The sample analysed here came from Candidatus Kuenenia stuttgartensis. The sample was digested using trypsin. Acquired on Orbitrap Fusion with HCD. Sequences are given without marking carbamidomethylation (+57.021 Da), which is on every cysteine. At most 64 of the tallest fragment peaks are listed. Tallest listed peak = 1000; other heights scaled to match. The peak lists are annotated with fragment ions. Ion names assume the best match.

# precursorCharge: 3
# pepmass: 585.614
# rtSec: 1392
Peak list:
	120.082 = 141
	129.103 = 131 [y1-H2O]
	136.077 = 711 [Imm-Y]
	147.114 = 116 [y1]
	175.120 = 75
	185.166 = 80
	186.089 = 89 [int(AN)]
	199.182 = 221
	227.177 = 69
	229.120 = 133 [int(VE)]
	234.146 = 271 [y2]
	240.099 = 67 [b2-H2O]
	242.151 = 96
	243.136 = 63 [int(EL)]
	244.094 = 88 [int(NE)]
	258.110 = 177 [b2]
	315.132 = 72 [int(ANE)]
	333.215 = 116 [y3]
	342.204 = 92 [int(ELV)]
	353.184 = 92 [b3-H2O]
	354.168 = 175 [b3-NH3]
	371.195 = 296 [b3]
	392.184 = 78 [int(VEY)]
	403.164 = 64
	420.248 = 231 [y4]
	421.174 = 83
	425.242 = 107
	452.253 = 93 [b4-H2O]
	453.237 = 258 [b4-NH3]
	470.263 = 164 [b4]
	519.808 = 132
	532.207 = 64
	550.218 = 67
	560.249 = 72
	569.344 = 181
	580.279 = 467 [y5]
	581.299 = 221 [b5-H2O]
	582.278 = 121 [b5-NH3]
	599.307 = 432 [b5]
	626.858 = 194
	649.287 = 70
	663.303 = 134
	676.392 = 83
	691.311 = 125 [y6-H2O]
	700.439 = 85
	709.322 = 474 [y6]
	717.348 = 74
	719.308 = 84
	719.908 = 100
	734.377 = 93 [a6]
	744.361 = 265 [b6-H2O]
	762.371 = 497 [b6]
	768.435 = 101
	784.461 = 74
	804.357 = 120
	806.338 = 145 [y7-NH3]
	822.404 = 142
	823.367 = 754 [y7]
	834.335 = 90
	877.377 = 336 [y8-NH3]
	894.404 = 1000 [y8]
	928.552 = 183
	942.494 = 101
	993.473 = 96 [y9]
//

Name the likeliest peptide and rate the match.
  QELVEYVANECSVSK - 0.99

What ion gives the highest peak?
m/z 894.404 = y8; the last 8 residues (ANECSVSK), charge 1+.

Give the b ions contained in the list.
b2, b3, b4, b5 and b6.

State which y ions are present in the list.
y1, y2, y3, y4, y5, y6, y7, y8 and y9.

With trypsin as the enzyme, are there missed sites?
None were missed.